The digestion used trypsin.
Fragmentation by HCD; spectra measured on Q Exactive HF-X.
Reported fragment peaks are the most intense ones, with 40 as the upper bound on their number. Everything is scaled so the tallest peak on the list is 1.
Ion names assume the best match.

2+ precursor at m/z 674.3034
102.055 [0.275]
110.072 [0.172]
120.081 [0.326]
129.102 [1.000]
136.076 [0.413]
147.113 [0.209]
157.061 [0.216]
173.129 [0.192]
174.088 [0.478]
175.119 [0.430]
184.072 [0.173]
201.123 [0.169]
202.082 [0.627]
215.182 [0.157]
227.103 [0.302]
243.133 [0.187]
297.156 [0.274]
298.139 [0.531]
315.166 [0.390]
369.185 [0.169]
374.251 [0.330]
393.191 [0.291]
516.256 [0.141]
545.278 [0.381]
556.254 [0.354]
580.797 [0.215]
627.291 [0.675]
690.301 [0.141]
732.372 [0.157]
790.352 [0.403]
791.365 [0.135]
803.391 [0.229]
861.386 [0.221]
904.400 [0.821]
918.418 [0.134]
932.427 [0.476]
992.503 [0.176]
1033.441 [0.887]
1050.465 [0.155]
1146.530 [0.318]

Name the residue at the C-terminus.
R (arginine).

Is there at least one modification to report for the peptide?
No, nothing to report.

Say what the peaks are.
ion	m/z
y1	175.119
y3	393.191
y4	556.254
y5	627.291
y6	790.352
y7	904.400
y8	1033.441
y9	1146.530
b2	202.082
b3	315.166
b2-H2O	184.072
b3-H2O	297.156
b3-NH3	298.139
a2	174.088
SL-CO internal	173.129
SL internal	201.123
LE internal	243.133
imm(E)	102.055
imm(Y)	136.076

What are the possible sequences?
NSLENYAYSMR
Posterior probability: 0.99

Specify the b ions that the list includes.
b2 and b3.

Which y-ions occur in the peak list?
y1, y3, y4, y5, y6, y7, y8 and y9.

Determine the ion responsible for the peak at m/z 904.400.
Identity of m/z 904.400: y7 - the last 7 residues (NYAYSMR), charge 1+.

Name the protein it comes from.
Molecular chaperones HSP70/HSC70, HSP70 superfamily (HSP, D8LI58), residues 591 to 601.